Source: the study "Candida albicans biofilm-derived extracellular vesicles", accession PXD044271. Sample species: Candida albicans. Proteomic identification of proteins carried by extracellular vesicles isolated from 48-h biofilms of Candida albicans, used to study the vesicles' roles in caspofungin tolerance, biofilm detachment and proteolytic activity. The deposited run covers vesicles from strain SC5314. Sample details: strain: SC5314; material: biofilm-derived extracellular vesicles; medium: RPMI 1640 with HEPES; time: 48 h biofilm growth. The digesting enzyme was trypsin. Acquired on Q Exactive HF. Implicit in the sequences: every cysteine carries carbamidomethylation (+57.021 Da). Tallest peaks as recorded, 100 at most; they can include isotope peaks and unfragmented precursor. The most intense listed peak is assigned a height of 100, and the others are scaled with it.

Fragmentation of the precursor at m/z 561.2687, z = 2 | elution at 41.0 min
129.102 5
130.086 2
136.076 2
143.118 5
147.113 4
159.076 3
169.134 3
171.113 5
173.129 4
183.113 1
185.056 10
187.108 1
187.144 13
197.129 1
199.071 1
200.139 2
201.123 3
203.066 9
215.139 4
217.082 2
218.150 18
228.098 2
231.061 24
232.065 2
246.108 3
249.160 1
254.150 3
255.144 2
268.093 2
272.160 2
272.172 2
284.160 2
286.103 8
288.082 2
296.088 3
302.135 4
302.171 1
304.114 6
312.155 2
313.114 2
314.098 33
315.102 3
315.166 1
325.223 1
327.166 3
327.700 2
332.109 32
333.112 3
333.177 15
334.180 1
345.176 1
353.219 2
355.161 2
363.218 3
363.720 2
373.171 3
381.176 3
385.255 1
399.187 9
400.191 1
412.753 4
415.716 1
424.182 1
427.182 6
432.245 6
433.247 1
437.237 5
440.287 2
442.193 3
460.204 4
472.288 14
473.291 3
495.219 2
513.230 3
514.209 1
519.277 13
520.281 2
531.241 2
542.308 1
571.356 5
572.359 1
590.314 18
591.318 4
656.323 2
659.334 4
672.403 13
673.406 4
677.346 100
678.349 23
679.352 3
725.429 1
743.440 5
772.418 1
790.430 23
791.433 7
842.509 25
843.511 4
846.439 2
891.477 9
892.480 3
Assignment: DDTISASVDAK
Reliability: 99%
Could also be: none found
PTMs: none
Monoisotopic mass: 1120.5248 Da
Mass error: -1.7 ppm
Bonds covered: 9 of 10
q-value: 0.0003
Organism: Candida albicans
Peak labels: [(147.113, "y1"), (218.150, "y2"), (333.177, "y3"), (432.245, "y4"), (519.277, "y5"), (590.314, "y6"), (677.346, "y7"), (790.430, "y8"), (891.477, "y9"), (231.061, "b2"), (332.109, "b3"), (129.102, "y1-H2O"), (130.086, "y1-NH3"), (200.139, "y2-H2O"), (201.123, "y2-NH3"), (315.166, "y3-H2O"), (659.334, "y7-H2O"), (772.418, "y8-H2O"), (437.237, "y9-H2O++"), (314.098, "b3-H2O"), (427.182, "b4-H2O"), (514.209, "b5-H2O"), (203.066, "a2"), (304.114, "a3"), (159.076, "SA internal"), (187.108, "SV internal"), (187.144, "TI-CO internal"), (197.129, "TI-H2O internal"), (199.071, "DT-H2O internal"), (215.139, "TI internal"), (217.082, "DT internal"), (228.098, "SAS-H2O internal"), (246.108, "SAS internal"), (254.150, "ISA-H2O internal"), (272.160, "ISA internal"), (284.160, "TIS-H2O internal"), (302.135, "SVD internal"), (302.171, "TIS internal"), (345.176, "SASV internal"), (373.171, "ASVD internal"), (232.065, "b2 iso1"), (315.102, "b3-H2O iso1"), (333.112, "b3 iso1"), (334.180, "y3 iso1"), (433.247, "y4 iso1"), (520.281, "y5 iso1"), (591.318, "y6 iso1"), (678.349, "y7 iso1"), (679.352, "y7 iso2"), (791.433, "y8 iso1"), (892.480, "y9 iso1")]